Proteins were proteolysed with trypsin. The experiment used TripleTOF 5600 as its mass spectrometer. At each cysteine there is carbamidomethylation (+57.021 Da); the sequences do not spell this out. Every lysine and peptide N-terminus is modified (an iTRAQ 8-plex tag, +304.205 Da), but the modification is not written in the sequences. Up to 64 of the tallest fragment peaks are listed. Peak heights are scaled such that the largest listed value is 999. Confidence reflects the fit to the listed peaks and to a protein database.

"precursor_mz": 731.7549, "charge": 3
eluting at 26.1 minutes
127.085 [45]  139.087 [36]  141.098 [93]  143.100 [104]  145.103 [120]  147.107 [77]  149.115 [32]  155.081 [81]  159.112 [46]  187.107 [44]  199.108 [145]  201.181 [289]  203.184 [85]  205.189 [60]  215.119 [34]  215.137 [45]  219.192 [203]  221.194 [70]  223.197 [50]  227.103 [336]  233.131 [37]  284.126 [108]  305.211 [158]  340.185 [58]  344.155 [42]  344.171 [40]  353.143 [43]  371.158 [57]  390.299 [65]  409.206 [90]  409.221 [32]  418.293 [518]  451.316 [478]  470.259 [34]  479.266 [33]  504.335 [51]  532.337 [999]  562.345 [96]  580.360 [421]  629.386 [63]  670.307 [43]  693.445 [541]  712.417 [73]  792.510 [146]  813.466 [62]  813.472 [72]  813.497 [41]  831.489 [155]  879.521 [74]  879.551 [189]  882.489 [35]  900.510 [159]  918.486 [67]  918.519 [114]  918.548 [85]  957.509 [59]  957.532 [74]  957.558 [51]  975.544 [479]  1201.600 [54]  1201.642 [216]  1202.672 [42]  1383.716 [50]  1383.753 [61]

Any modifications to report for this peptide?
No, there is none to report.

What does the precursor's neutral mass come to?
2192.243 Da = 3 × (m/z − 1.00728).

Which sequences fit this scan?
  INPTTSGPEISVLEK [0.99]

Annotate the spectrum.
- 127.085: internal GP-CO
- 155.081: internal GP
- 159.112: internal SV-CO
- 187.107: internal SV
- 199.108: internal PT
- 227.103: internal PE
- 284.126: internal GPE
- 305.211: intact tag
- 340.185: internal PEI
- 371.158: internal SGPE
- 390.299: a1
- 418.293: b1
- 451.316: y1
- 504.335: a2
- 532.337: b2
- 562.345: y2-H2O
- 580.360: y2
- 629.386: b3
- 693.445: y3
- 712.417: b4-H2O
- 792.510: y4
- 813.472: b5-H2O
- 831.489: b5
- 879.551: y5
- 900.510: b6-H2O
- 918.519: b6
- 957.532: b7-H2O
- 975.544: b7
- 1201.642: b9
- 1383.753: b11-H2O

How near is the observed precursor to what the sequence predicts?
The m/z should be 731.7577 in theory, so the error is -3.9 ppm.